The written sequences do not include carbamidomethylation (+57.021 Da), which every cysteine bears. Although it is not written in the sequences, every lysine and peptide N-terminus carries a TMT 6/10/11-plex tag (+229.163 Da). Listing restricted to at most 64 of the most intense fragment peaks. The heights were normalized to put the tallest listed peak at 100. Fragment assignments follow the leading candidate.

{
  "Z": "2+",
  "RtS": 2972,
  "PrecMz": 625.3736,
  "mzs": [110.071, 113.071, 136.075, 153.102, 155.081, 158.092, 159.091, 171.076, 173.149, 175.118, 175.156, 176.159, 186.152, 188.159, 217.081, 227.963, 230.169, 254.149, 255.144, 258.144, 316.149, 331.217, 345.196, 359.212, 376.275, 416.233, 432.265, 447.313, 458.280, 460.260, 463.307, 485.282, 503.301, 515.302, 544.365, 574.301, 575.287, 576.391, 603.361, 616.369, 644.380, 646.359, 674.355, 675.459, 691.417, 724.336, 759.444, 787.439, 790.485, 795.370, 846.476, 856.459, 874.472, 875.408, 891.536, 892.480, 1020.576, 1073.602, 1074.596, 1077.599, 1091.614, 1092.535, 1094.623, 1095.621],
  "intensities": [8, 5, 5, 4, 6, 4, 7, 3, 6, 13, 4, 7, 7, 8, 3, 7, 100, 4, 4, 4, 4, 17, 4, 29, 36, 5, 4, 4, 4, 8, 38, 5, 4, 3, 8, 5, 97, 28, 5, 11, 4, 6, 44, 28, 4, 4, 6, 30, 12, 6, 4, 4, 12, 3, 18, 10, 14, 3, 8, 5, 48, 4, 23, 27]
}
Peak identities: {"217.08": "int. TD", "230.17": "intact tag", "316.15": "int. TDV", "331.22": "a1", "359.21": "b1", "376.28": "y1", "432.27": "a2", "460.26": "b2", "463.31": "y2", "575.29": "b3", "576.39": "y3", "616.37": "precursor-H2O++", "646.36": "a4", "674.36": "b4", "675.46": "y4", "759.44": "a5", "787.44": "b5", "790.49": "y5", "846.48": "a6", "856.46": "b6-H2O", "874.47": "b6", "891.54": "y6"}
Call: ETDVLSK
ID confidence: 99%
Modified residues: only the fixed ones
Elemental formula: C49[13C]8H98N10[15N]2O18
Error: -0.4 ppm
Matched intensity: 63%
Backbone bonds with an ion: 6 of 6
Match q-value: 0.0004
Taxon: Drosophila melanogaster
Neutral mass: 1248.733 Da

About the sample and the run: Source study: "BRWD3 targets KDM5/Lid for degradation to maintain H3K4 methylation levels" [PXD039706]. Sample source (organism): Drosophila melanogaster. Sample details: material: embryos; time: 18-24 h after egg laying; extract: anti-HA immunoprecipitation; mixed conditions: BRWD3-HA IP and Oregon-R control IP, 3 replicates each. Cleavage enzyme: trypsin. Spectra from Orbitrap Fusion, fragmentation method HCD.